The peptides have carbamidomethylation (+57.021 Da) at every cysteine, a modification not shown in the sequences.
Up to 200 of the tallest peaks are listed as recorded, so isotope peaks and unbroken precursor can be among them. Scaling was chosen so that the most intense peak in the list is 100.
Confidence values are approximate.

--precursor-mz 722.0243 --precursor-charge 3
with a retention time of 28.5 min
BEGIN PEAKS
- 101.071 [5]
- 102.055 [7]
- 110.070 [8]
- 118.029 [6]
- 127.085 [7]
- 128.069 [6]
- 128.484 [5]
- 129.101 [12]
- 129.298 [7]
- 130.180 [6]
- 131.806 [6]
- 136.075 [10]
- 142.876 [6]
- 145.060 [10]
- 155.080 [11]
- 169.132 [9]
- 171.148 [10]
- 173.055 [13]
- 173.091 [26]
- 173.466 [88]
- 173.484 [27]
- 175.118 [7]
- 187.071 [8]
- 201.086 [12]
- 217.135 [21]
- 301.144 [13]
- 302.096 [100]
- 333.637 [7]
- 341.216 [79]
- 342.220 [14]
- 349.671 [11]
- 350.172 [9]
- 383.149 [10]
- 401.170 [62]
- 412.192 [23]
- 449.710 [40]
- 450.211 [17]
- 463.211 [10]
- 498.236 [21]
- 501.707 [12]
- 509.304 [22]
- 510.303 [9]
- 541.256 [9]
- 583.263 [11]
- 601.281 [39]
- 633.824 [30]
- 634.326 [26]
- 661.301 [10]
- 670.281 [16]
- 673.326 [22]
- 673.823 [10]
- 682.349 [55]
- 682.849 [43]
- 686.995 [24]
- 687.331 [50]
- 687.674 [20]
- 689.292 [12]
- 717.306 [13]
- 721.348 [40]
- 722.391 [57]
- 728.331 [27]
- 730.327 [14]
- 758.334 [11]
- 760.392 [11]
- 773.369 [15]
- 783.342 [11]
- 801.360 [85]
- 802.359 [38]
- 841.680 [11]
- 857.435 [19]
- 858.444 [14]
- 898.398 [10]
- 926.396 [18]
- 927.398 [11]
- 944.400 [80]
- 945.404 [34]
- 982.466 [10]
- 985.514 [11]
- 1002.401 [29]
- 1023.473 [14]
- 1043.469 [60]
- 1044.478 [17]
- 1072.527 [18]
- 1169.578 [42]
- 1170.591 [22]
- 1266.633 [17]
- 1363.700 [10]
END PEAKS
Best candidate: AEPSHHAAPPPSQGYQPAPPK
Est. probability: 99%
Other contenders: none found
Modified residues: none
Theoretical neutral mass: 2163.0498 Da
Bonds covered: 10 of 20
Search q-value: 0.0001
Precursor neutral mass: 2163.051 Da
Residues the ladder does not order: A1-E2, P3-A7, G14-Q16, P17-A18, P19-K21
Marked peaks: 341.216 is y3+, 509.304 is y5+, 857.435 is y8+, 985.514 is y9+, 1072.527 is y10+, 1169.578 is y11+, 1266.633 is y12+, 633.824 is y12++, 1363.700 is y13+, 682.349 is y13++, 201.086 is b2+, 730.327 is b7+, 801.360 is b8+, 898.398 is b9+, 449.710 is b9++, 498.236 is b10++, 129.101 is y1-H2O+, 783.342 is b8-H2O+, 173.091 is a2+, 773.369 is a8+, 601.281 is internal-PSHHAA, 101.071 is Imm-Q, 102.055 is Imm-E, 110.070 is Imm-H, 136.075 is Imm-Y, 342.220 is y3+ 13C, 450.211 is b9++ 13C, 510.303 is y5+ 13C, 634.326 is y12++ 13C, 682.849 is y13++ 13C, 802.359 is b8+ 13C, 858.444 is y8+ 13C, 1170.591 is y11+ 13C

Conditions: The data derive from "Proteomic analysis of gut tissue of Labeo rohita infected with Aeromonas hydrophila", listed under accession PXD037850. The biological material was derived from Labeo rohita. Conditions of this sample: material: intestine tissue; treatment: vehicle (PBS injection); time: 48 hours post infection. The sample was digested using trypsin. Spectra were recorded on Orbitrap Fusion using HCD fragmentation.